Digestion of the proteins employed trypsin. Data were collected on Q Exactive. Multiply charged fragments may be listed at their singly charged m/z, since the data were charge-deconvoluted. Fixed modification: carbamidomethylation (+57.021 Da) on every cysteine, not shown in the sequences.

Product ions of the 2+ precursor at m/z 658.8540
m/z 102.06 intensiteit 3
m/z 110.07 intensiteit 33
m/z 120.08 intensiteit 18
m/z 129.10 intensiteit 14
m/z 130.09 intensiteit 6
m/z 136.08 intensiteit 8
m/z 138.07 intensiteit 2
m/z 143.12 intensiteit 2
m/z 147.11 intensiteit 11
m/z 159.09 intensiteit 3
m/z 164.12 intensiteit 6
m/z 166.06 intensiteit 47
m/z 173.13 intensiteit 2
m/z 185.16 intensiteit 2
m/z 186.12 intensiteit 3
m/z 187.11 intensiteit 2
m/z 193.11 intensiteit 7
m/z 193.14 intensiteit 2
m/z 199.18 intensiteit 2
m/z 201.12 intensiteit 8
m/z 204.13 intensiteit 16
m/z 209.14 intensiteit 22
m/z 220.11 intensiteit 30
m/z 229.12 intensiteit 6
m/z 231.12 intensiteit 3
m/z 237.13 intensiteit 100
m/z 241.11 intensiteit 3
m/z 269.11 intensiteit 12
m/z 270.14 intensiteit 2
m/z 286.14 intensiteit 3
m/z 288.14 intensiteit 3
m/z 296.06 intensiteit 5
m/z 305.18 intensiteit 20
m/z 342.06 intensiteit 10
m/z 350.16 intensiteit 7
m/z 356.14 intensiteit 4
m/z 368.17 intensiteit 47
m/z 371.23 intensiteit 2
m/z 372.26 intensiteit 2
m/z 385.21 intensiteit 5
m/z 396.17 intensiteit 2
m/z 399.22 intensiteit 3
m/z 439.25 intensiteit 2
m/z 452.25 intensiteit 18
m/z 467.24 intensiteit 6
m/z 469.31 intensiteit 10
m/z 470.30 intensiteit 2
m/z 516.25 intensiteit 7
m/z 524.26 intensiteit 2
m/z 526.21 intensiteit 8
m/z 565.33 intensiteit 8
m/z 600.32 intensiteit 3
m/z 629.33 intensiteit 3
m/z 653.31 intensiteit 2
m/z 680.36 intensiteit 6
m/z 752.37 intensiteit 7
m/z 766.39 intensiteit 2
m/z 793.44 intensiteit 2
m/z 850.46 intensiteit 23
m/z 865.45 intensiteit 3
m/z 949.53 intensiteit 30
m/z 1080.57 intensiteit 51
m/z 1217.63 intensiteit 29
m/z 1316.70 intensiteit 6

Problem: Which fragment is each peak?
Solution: y1 = 147.11; y2 = 204.13; y3 = 305.18; y4 = 452.25; y5 = 565.33; y6 = 680.36; y7 = 793.44; y8 = 850.46; y9 = 949.53; y10 = 1080.57; y11 = 1217.63; b2 = 237.13; b3 = 368.17; b4 = 467.24; b5 = 524.26; b7 = 752.37; b8 = 865.45; y1-H2O = 129.10; y1-NH3 = 130.09; y2-H2O = 186.12; y2-NH3 = 187.11; b3-H2O = 350.16; a2 = 209.14; a4 = 439.25; prec = 1316.70; internal ID-CO = 201.12; internal ID = 229.12; internal MV = 231.12; internal HM-CO = 241.11; internal HM = 269.11; internal GID = 286.14; internal MVG = 288.14; internal VGID = 385.21; internal GIDI = 399.22; immonium H = 110.07; immonium F = 120.08

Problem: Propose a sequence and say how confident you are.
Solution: VHMVGIDIFTGK
Reliability: 0.99

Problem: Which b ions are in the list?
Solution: b2, b3, b4, b5, b7 and b8.

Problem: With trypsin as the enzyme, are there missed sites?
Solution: Zero missed sites.

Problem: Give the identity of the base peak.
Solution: The ion b2 gives the peak at m/z 237.13; it corresponds to the first 2 residues (VH), charge 1+.